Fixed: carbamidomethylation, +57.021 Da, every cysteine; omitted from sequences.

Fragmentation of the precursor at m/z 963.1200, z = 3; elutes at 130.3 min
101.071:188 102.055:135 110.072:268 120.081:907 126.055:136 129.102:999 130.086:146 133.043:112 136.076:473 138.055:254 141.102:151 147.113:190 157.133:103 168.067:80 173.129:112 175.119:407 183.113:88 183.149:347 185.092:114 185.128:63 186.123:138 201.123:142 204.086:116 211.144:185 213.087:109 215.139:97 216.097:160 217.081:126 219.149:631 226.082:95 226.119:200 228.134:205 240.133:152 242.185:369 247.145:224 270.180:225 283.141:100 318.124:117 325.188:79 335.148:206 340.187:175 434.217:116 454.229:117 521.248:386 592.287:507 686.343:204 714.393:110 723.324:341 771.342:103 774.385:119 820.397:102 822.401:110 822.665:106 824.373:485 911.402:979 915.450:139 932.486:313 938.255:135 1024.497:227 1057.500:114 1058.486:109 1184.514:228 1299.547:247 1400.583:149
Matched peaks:
175.119  y1 +R
335.148  y2 +C
434.217  y3 +V
521.248  y4 +S
592.287  y5 +A
723.324  y6 +M
824.373  y7 +T
911.402  y8 +S
1024.497  y9 +L
1184.514  y10 +C
1299.547  y11 +D
1400.583  y12 +T
247.145  b2 +FV
932.486  b8
318.124  y2-NH3
915.450  b8-NH3
219.149  a2
173.129  internal LS-CO
183.113  internal LS-H2O
183.149  internal LP-CO
201.123  internal LS
211.144  internal LP
216.097  internal NT
217.081  internal SE
228.134  internal NL
325.188  internal NLP
340.187  internal PIE
454.229  internal PIEN
102.055  Imm-E
120.081  Imm-F
133.043  Imm-C(cam)
Suggested sequence: FVSENKNLPIENTTDCLSTMASVCR as its M+1 isotope 0.90
Mods: only the fixed ones; Elemental formula: C119H196N34O43S3; Explained intensity: 59%; Species: Homo sapiens

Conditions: The sample derives from Homo sapiens. Cleavage enzyme: trypsin. Fragmentation technique: HCD.